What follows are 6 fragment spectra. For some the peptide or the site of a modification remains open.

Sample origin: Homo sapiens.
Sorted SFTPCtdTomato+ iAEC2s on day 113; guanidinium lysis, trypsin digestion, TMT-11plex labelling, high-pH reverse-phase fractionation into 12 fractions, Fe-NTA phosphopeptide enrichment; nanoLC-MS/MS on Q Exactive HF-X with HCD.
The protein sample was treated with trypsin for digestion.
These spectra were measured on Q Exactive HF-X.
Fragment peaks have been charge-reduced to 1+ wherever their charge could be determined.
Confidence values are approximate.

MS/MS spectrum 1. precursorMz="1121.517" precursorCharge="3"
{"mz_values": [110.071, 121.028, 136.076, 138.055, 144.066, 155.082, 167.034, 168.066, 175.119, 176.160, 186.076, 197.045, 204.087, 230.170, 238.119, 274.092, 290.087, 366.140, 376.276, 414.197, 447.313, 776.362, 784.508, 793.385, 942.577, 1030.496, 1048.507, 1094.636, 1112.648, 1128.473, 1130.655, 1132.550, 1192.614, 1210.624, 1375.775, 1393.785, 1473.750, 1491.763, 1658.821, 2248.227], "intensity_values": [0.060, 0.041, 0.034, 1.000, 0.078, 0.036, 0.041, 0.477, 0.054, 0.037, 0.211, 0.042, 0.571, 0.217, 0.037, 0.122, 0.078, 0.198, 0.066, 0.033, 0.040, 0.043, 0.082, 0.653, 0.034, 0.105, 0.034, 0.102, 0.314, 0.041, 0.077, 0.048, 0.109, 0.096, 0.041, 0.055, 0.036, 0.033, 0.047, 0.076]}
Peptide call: [TMT6plex]-AGK[TMT6plex]SGT[Phospho]STPTTPGSTAIT[Phospho]PGT[Phospho]PPSYSSR (confidence 15%) / [TMT6plex]-AGK[TMT6plex]SGTS[Phospho]TPTTPGSTAIT[Phospho]PGT[Phospho]PPSYSSR (confidence 10%) / [TMT6plex]-AGK[TMT6plex]SGT[Phospho]STPTT[Phospho]PGSTAITPGT[Phospho]PPSYSSR (confidence 10%) / [TMT6plex]-AGK[TMT6plex]SGTS[Phospho]TPTT[Phospho]PGSTAITPGT[Phospho]PPSYSSR (confidence 5%)
These differ only in where the modification sits.
Measured neutral mass: 3361.529 Da
Marked peaks (best match): 175.119 y(1), 793.385 y(7), 1128.473 y(10), 776.362 y(7)-NH3, 1030.496 y(10)-H3PO4, 784.508 b(4)-H2O, 942.577 b(6)-H3PO4, 1130.655 b(8)-H3PO4, 1210.624 b(8)-H2O, 366.140 int. AIT[Phospho], 414.197 int. PGSTA, 136.076 immonium Y, 230.170 intact tag

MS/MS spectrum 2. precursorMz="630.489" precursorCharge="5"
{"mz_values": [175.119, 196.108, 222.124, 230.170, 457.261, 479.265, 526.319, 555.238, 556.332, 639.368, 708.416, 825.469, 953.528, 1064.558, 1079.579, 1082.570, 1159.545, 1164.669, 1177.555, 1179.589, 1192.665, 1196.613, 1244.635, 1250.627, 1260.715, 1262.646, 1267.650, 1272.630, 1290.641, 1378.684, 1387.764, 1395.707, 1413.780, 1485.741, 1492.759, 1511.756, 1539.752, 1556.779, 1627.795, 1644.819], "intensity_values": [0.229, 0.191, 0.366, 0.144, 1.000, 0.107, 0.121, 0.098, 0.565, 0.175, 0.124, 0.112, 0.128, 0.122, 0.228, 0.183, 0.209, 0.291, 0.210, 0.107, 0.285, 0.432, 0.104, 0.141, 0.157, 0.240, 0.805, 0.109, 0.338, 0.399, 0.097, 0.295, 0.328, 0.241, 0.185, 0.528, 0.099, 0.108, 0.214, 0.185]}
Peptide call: [TMT6plex]-SGT[Phospho]PPRQGSITS[Phospho]PQANEQSVT[Phospho]PQRR (confidence 55%) / [TMT6plex]-S[Phospho]GTPPRQGSITS[Phospho]PQANEQSVT[Phospho]PQRR (confidence 25%) / [TMT6plex]-SGT[Phospho]PPRQGSIT[Phospho]SPQANEQSVT[Phospho]PQRR (confidence 10%)
These differ only in where the modification sits.
Measured neutral mass: 3147.409 Da
Marked peaks (best match): 175.119 y(1), 556.332 y(4), 555.238 b(3), 1177.555 b(9), 1290.641 b(10), 639.368 y(5)-H3PO4, 825.469 y(7)-H3PO4, 953.528 y(8)-H3PO4, 1082.570 y(9)-H3PO4, 1196.613 y(10)-H3PO4, 1267.650 y(11)-H3PO4, 1395.707 y(12)-H3PO4, 1492.759 y(13)-H3PO4, 457.261 b(3)-H3PO4, 1079.579 b(9)-H3PO4, 1159.545 b(9)-H2O, 1192.665 b(10)-H3PO4, 1272.630 b(10)-H2O, 1262.646 a(10), 230.170 intact tag

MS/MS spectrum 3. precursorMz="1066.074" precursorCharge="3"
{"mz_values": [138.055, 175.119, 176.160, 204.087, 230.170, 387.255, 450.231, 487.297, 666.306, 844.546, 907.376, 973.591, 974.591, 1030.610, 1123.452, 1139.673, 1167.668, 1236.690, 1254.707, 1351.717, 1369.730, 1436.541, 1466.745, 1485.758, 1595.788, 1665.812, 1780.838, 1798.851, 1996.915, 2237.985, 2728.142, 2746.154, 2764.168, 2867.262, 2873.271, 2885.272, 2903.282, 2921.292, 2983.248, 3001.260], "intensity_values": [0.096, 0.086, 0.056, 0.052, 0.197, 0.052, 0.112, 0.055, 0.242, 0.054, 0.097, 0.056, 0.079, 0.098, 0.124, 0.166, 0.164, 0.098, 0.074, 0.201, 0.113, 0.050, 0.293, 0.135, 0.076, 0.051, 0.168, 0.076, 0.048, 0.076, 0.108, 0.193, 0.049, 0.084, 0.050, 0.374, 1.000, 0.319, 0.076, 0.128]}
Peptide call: [TMT6plex]-WK[TMT6plex]AEGHS[Phospho]DDES[Phospho]DSEGS[Phospho]DSESTSR (confidence 85%) / [TMT6plex]-WK[TMT6plex]AEGHS[Phospho]DDES[Phospho]DS[Phospho]EGSDSESTSR (confidence 5%)
These differ only in where the modification sits.
Modified residues: a TMT 6/10/11-plex tag on the N-terminus, a TMT 6/10/11-plex tag on K2, phosphorylation on S7, phosphorylation on S11 and phosphorylation on S16
Explained intensity: 39%
Bond coverage: 8 of 22
Measured neutral mass: 3195.200 Da
Marked peaks (best match): 175.119 y(1), 450.231 y(4), 666.306 y(6), 387.255 b(2)^2+, 844.546 b(3), 973.591 b(4), 487.297 b(4)^2+, 1030.610 b(5), 1167.668 b(6), 907.376 y(9)-H3PO4, 1123.452 y(11)-H3PO4, 1236.690 b(7)-H3PO4, 1351.717 b(8)-H3PO4, 1466.745 b(9)-H3PO4, 1595.788 b(10)-H3PO4, 1139.673 a(6), 230.170 intact tag

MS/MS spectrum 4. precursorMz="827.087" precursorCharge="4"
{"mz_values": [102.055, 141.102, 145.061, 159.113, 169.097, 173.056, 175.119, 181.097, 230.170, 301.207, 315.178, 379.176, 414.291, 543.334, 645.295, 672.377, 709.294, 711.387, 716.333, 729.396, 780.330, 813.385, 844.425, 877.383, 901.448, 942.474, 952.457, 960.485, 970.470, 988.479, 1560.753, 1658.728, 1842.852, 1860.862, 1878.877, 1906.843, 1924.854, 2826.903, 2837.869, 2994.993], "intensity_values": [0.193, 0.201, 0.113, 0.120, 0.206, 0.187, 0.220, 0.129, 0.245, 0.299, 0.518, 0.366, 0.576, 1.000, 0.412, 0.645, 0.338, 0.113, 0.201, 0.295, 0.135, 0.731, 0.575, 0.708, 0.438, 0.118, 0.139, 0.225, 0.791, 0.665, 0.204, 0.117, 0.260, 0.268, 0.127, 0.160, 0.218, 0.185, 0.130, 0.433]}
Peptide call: [TMT6plex]-ALEEGDGSVSGSS[Phospho]PRS[Phospho]DIS[Phospho]QPASQDGM[Oxidation]R (confidence 15%) / [TMT6plex]-ALEEGDGSVS[Phospho]GSS[Phospho]PRSDIS[Phospho]QPASQDGM[Oxidation]R (confidence 10%) / [TMT6plex]-ALEEGDGSVSGS[Phospho]S[Phospho]PRSDIS[Phospho]QPASQDGM[Oxidation]R (confidence 10%) / [TMT6plex]-ALEEGDGSVS[Phospho]GSS[Phospho]PRS[Phospho]DISQPASQDGM[Oxidation]R (confidence 10%)
These differ only in where the modification sits.
Measured neutral mass: 3304.319 Da
Marked peaks (best match): 175.119 y(1), 379.176 y(3), 709.294 y(6), 780.330 y(7), 877.383 y(8), 301.207 b(1), 414.291 b(2), 543.334 b(3), 672.377 b(4), 729.396 b(5), 844.425 b(6), 901.448 b(7), 988.479 b(8), 315.178 y(3)-CH4SO, 645.295 y(6)-CH4SO, 716.333 y(7)-CH4SO, 813.385 y(8)-CH4SO, 711.387 b(5)-H2O, 970.470 b(8)-H2O, 960.485 a(8), 141.102 int. PA-CO, 145.061 int. GS, 169.097 int. PA, 173.056 int. GD, 102.055 immonium E, 230.170 intact tag

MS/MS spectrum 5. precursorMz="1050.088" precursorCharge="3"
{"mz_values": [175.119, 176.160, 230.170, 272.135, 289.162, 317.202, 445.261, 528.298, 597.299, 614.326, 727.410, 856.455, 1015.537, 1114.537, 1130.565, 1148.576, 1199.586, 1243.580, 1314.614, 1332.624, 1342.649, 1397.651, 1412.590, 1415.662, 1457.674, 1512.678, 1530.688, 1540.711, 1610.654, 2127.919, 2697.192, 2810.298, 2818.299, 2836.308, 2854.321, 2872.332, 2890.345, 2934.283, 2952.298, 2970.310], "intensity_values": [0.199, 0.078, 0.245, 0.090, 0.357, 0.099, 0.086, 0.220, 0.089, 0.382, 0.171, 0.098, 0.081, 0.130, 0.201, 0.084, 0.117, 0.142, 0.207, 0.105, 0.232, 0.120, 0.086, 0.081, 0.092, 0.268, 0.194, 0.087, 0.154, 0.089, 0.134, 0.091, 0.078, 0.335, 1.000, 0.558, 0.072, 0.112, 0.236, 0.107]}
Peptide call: [TMT6plex]-SQT[Phospho]TTERDS[Phospho]DT[Phospho]DVEEEELPVENR (confidence 75%) / [TMT6plex]-SQTT[Phospho]TERDS[Phospho]DT[Phospho]DVEEEELPVENR (confidence 10%) / [TMT6plex]-SQTTT[Phospho]ERDS[Phospho]DT[Phospho]DVEEEELPVENR (confidence 10%)
These differ only in where the modification sits.
Measured neutral mass: 3147.242 Da
Marked peaks (best match): 175.119 y(1), 289.162 y(2), 614.326 y(5), 727.410 y(6), 856.455 y(7), 1114.537 y(9), 1243.580 y(10), 1342.649 y(11), 1457.674 y(12), 317.202 b(1), 445.261 b(2), 272.135 y(2)-NH3, 597.299 y(5)-NH3, 1540.711 y(13)-H3PO4, 528.298 b(3)-H3PO4, 1015.537 b(7)-H3PO4, 1130.565 b(8)-H3PO4, 1412.590 b(10)-H3PO4, 230.170 intact tag

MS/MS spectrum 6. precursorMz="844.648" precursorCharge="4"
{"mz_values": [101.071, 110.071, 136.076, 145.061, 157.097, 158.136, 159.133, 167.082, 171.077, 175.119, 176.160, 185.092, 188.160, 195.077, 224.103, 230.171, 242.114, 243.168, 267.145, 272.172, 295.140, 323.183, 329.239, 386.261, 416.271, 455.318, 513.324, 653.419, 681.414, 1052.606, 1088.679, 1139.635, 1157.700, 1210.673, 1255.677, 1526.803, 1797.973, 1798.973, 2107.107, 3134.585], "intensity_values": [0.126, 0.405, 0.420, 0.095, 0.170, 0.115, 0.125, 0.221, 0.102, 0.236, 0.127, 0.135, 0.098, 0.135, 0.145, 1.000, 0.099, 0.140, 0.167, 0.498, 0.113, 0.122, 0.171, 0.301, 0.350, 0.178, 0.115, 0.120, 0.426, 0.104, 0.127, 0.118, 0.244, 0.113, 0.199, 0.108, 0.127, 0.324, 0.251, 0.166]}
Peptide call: [TMT6plex]-VSPPAPGS[Phospho]APET[Phospho]PEDK[TMT6plex]SK[TMT6plex]PC[Carbamidomethyl]GS[Phospho]PR (confidence 80%)
Measured neutral mass: 3374.563 Da
Marked peaks: 175.119 y(1), 272.172 y(2), 329.239 b(1), 416.271 b(2), 513.324 b(3), 681.414 b(5), 1797.973 y(12)-H3PO4, 653.419 a(5), 230.171 intact tag